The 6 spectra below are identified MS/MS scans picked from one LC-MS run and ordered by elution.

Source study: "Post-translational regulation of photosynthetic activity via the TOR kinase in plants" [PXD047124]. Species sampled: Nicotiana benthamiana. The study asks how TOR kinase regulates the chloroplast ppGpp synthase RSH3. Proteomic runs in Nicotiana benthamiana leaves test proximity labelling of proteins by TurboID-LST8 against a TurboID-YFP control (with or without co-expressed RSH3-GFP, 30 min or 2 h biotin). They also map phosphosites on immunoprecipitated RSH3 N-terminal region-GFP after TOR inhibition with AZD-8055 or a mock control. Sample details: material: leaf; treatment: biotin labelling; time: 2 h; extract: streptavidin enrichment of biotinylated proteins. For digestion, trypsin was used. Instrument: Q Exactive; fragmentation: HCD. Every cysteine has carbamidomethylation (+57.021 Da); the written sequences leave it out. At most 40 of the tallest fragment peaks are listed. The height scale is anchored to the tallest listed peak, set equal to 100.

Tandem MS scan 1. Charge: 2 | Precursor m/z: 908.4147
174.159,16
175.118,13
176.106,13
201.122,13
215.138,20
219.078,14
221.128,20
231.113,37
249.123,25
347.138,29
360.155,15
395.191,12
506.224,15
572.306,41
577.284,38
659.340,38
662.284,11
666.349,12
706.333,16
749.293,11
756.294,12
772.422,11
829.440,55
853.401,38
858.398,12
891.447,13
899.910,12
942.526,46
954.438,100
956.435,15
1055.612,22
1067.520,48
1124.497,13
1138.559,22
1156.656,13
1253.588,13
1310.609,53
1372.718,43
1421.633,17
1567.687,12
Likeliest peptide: FTEQGDAITFESEVDK 99%
Assigned peaks: 954.438 [y8] | 1310.609 [y12] | 1067.520 [y9] | 853.401 [y7] | 577.284 [y5] | 231.113 [b2-H2O] | 249.123 [b2] | 1138.559 [y10] | 215.138 [int(IT)] | 221.128 [a2] | 1421.633 [y13-NH3] | 706.333 [y6] | 506.224 [b4] | 360.155 [b3-H2O] | 1253.588 [y11] | 1567.687 [y14] | 899.910 [prec-NH3²⁺]

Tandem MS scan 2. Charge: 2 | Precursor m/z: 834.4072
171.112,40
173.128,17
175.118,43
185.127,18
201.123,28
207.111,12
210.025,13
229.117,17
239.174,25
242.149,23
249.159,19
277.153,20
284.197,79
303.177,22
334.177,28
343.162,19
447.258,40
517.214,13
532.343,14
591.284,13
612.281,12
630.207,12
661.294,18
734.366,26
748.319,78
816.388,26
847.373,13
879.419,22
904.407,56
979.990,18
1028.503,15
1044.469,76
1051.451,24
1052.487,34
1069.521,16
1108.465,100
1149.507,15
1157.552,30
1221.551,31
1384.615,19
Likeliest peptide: GLLYLGM(+15.99)GVSGGEDGAR 99%
Assigned peaks: 1108.465 [y12] | 284.197 [b3] | 748.319 [y8] | 1044.469 [y12-CH4SO] | 904.407 [y10] | 175.118 [y1] | 447.258 [b4] | 171.112 [b2] | 1221.551 [y13] | 1157.552 [y13-CH4SO] | 334.177 [int(YLG)] | 1051.451 [y11] | 303.177 [y3] | 277.153 [int(LY)] | 1384.615 [y14] | 249.159 [int(LY-CO)] | 661.294 [y7]

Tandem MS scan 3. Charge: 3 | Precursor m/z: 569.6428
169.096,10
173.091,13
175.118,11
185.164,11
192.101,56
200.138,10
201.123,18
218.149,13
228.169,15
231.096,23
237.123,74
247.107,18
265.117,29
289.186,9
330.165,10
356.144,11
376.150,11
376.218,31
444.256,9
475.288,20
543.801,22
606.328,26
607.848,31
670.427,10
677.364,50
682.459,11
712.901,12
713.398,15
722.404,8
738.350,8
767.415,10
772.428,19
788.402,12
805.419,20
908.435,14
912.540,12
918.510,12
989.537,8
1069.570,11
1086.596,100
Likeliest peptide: YTEVKPALQAMVSAAK 99%
Assigned peaks: 1086.596 [y11] | 237.123 [a2] | 677.364 [y7] | 376.218 [y4] | 607.848 [y12²⁺] | 265.117 [b2] | 606.328 [y6] | 231.096 [int(TE)] | 543.801 [y11²⁺] | 475.288 [y5] | 805.419 [y8] | 772.428 [y15²⁺] | 201.123 [y2-NH3] | 247.107 [b2-H2O] | 228.169 [int(VK)] | 713.398 [y14-H2O²⁺+i] | 218.149 [y2] | 918.510 [y9] | 712.901 [y14-H2O²⁺] | 788.402 [y8-NH3] | 376.150 [b3-H2O] | 1069.570 [y11-NH3] | 169.096 [int(PA)] | 200.138 [y2-H2O] | 330.165 [int(TEV)] | 289.186 [y3] | 989.537 [y10]

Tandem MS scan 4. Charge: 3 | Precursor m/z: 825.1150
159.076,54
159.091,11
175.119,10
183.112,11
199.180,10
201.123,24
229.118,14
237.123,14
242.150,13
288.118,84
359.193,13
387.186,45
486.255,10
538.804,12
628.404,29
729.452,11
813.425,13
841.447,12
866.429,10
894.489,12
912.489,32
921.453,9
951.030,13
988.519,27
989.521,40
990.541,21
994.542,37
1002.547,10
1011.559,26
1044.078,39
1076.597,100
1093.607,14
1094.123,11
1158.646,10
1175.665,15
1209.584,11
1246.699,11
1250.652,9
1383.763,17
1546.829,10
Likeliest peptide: SAEVVSLLQYHAVPSYTPIGTLK 99%
Assigned peaks: 1076.597 [y10] | 288.118 [b3] | 159.076 [b2] | 387.186 [b4] | 1044.078 [y19²⁺] | 994.542 [y18²⁺] | 628.404 [y6] | 201.123 [y4-NH3²⁺] | 1383.763 [y13] | 1175.665 [y11] | 1093.607 [y20²⁺] | 229.118 [int(EV)] | 242.150 [int(LQ)] | 359.193 [a4] | 951.030 [y17²⁺] | 538.804 [y10²⁺] | 894.489 [y16²⁺] | 1246.699 [y12] | 729.452 [y7] | 1158.646 [y11-NH3] | 1546.829 [y14] | 486.255 [b5]

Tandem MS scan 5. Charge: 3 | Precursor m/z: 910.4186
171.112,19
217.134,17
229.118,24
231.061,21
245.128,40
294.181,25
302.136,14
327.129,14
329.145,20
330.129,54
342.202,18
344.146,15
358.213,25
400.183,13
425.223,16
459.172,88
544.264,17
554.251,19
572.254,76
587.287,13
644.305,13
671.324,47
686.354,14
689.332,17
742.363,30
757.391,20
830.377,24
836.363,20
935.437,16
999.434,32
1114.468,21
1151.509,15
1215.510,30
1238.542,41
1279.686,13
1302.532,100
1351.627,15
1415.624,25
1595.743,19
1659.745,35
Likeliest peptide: DDVELVAVNDPFISTDYM(+15.99)TYMFK 99%
Assigned peaks: 1302.532 [y10] | 459.172 [b4] | 572.254 [b5] | 330.129 [b3] | 671.324 [b6] | 1238.542 [y10-CH4SO] | 245.128 [int(PF)] | 1659.745 [y13] | 999.434 [y7] | 1215.510 [y9] | 742.363 [b7] | 1415.624 [y11] | 358.213 [int(PFI)] | 294.181 [y2] | 229.118 [int(VE)] | 830.377 [y13²⁺] | 231.061 [b2] | 1114.468 [y8] | 836.363 [y6] | 329.145 [int(VND)] | 171.112 [int(VA)] | 554.251 [b5-H2O] | 1595.743 [y13-CH4SO] | 342.202 [int(VEL)] | 544.264 [a5] | 689.332 [y5] | 217.134 [int(PF-CO)] | 425.223 [y3] | 935.437 [y7-CH4SO] | 344.146 [int(DVE)] | 1351.627 [y11-CH4SO] | 1151.509 [y9-CH4SO] | 302.136 [a3] | 327.129 [int(NDP)] | 400.183 [int(AVND)]

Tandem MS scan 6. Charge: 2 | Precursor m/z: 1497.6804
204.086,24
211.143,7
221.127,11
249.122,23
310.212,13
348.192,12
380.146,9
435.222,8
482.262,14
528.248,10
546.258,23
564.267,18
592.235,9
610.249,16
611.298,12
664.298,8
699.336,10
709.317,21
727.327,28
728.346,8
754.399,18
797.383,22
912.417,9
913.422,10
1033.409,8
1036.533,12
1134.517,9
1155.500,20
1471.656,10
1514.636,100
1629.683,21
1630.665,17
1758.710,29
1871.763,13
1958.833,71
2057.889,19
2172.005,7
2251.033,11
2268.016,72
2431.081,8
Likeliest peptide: TFVSEYPIVSIEDPFDQDDWETYAK 99%
Assigned peaks: 1514.636 [y12] | 2268.016 [y19] | 1958.833 [y16] | 1758.710 [y14] | 727.327 [b6] | 546.258 [b5-H2O] | 249.122 [b2] | 797.383 [y6] | 709.317 [b6-H2O] | 1629.683 [y13] | 1155.500 [y9] | 2057.889 [y17] | 564.267 [b5] | 482.262 [y4] | 310.212 [int(PIV)] | 1871.763 [y15] | 348.192 [b3] | 1036.533 [b9] | 611.298 [y5] | 2251.033 [y19-NH3] | 221.127 [a2] | 913.422 [y7+i] | 699.336 [a6] | 912.417 [y7] | 380.146 [int(SEY)] | 1134.517 [y19²⁺] | 435.222 [b4] | 2431.081 [y20] | 211.143 [int(PI)]